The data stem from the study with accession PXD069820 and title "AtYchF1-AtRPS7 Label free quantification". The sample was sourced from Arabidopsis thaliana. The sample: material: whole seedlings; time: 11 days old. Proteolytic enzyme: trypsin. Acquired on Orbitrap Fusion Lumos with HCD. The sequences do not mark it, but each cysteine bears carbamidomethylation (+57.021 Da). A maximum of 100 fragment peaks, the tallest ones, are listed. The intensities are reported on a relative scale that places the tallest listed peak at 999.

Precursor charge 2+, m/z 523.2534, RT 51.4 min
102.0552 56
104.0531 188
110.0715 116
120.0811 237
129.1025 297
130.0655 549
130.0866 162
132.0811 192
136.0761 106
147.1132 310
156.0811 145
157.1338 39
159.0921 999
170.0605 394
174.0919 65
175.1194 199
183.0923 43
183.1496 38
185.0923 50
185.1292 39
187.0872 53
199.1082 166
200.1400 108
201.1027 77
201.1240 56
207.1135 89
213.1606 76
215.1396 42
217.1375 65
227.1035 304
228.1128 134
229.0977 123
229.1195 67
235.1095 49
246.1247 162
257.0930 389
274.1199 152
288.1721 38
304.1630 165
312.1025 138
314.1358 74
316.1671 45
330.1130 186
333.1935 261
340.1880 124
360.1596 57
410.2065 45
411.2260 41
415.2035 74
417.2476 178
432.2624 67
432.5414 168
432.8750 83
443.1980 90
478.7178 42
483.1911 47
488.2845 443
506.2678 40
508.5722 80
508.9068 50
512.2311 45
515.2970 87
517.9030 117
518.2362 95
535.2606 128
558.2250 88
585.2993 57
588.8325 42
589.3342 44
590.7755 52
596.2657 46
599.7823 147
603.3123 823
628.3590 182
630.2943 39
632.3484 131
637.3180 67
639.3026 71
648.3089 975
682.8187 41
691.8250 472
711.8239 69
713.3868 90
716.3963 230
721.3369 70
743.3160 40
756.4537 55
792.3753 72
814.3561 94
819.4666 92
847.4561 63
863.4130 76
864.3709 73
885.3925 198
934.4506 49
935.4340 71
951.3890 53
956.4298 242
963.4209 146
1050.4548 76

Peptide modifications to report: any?
Yes, the peptide is modified: cyclisation to pyroglutamate on the N-terminus.

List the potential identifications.
(pyro)-QSMLDAIER
ID confidence: very strong
Competing matches: none in contention

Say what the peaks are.
* 102.0552 = E immonium
* 104.0531 = M immonium
* 175.1194 = y1
* 304.1630 = y2
* 312.1025 = b3-H2O
* 330.1130 = b3
* 415.2035 = a4
* 417.2476 = y3
* 443.1980 = b4
* 488.2845 = y4
* 558.2250 = b5
* 585.2993 = y5-H2O
* 603.3123 = y5
* 716.3963 = y6

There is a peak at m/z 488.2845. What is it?
Ion y4 is the peak at m/z 488.2845: the last 4 residues (AIER), charge 1+.

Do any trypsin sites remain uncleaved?
No site was missed.

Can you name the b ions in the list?
b3, b4 and b5.